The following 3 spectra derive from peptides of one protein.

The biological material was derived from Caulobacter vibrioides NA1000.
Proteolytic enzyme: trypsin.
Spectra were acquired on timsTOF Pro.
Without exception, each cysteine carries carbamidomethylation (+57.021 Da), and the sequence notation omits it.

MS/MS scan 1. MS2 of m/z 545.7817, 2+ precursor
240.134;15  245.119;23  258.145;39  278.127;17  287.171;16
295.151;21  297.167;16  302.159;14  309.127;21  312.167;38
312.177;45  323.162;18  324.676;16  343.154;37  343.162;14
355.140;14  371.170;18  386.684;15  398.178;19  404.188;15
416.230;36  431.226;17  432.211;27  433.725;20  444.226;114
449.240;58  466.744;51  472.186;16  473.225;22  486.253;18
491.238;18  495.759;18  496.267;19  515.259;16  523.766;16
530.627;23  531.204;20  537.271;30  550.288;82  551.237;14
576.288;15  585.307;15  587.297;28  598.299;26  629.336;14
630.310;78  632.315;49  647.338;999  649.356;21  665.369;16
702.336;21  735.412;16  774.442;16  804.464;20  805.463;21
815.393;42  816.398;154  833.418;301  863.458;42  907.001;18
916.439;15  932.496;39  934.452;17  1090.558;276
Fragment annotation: 312.177 = y2, 449.240 = y3, 550.288 = y4, 647.338 = y5, 833.418 = y6, 932.496 = y7, 466.744 = y7++, 258.145 = b3, 444.226 = b4, 916.439 = b8, 295.151 = y2-NH3, 431.226 = y3-H2O, 432.211 = y3-NH3, 629.336 = y5-H2O, 630.310 = y5-NH3, 815.393 = y6-H2O, 816.398 = y6-NH3, 486.253 = y8-H2O++, 240.134 = b3-H2O, 416.230 = a4, 537.271 = p-NH3++, 1090.558 = p, 473.225 = int PTHH
Peptide candidates:
* TGVWPTHHR (confidence 99%)

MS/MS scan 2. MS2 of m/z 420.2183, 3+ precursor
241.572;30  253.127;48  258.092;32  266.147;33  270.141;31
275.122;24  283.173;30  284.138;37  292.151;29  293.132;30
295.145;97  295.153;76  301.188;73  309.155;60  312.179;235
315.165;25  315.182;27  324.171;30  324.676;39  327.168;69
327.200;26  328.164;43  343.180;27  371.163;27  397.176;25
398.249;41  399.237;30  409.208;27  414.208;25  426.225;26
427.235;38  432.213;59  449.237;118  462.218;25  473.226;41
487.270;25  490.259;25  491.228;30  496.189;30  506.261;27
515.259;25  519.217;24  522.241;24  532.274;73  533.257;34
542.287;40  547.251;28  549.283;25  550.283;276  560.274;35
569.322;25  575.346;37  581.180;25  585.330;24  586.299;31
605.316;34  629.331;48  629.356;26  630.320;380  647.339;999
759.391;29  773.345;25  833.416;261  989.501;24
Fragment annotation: 312.179 = y2, 449.237 = y3, 550.283 = y4, 647.339 = y5, 324.171 = y5++, 833.416 = y6, 989.501 = y8, 270.141 = b3, 327.168 = b4, 295.153 = y2-NH3, 432.213 = y3-NH3, 532.274 = y4-H2O, 533.257 = y4-NH3, 629.331 = y5-H2O, 630.320 = y5-NH3, 315.165 = y5-H2O++, 309.155 = b4-H2O, 414.208 = p-H2O+++, 284.138 = int WP, 473.226 = int PTHH
Peptide candidates:
* PATGVWPTHHR (confidence 99%)

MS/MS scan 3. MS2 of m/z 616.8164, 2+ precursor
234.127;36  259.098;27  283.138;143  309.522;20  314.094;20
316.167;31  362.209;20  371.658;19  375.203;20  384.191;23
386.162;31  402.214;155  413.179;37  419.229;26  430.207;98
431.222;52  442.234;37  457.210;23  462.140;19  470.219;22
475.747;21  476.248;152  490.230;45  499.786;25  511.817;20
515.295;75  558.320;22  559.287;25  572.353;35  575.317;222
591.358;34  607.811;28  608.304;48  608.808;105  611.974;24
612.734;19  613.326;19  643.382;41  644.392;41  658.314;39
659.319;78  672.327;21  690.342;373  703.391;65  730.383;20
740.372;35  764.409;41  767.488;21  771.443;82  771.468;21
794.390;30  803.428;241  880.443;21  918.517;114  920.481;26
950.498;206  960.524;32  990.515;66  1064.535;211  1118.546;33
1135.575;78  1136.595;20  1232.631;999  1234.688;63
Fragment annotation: 362.209 = y4, 419.229 = y5, 476.248 = y6, 575.317 = y7, 690.342 = y8, 803.428 = y9, 402.214 = y9++, 950.498 = y10, 475.747 = y10++, 1064.535 = y11, 1135.575 = y12, 283.138 = b3, 430.207 = b4, 658.314 = b6, 672.327 = y8-H2O, 1118.546 = y12-NH3, 559.287 = y12-H2O++, 413.179 = b4-NH3, 740.372 = b7-NH3, 607.811 = p-H2O++, 608.304 = p-NH3++, 1232.631 = p, 375.203 = int NFL, 490.230 = int NFLD
Peptide candidates:
* PANFLDVGGGASK (confidence 99%)

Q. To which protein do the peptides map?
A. Succinate--CoA ligase [ADP-forming] subunit beta (sucC, B8GYZ1).

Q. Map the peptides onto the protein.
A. PATGVWPTHHR (161-171), TGVWPTHHR (163-171), PANFLDVGGGASK (293-305).

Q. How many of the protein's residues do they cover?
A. That is 24 of 399 residues, so 6%.